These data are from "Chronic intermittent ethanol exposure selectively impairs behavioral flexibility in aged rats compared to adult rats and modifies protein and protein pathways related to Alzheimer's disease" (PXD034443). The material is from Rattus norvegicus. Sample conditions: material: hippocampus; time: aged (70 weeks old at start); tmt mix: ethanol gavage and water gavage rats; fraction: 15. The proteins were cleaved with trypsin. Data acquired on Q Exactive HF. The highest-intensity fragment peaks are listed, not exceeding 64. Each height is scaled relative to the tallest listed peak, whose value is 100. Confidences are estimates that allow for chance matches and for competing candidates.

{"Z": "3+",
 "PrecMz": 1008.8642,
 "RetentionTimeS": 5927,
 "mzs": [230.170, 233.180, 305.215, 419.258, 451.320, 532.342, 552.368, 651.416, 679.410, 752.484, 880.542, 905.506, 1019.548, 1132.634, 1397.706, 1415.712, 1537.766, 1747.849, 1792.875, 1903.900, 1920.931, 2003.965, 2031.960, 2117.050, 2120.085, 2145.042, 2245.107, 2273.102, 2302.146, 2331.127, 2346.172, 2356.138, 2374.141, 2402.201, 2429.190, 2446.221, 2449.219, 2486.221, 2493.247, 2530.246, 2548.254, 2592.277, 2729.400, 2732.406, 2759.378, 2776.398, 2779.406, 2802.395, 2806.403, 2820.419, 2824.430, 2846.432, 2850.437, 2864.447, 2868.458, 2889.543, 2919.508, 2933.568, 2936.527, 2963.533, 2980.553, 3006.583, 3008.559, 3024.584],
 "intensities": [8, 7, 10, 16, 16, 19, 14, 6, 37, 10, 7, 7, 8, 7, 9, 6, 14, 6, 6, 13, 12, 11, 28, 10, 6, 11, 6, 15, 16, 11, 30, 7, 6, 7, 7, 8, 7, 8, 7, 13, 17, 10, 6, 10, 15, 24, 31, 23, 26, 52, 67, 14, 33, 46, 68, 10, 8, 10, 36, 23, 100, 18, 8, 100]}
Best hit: unknown
Measured neutral mass: 3023.571 Da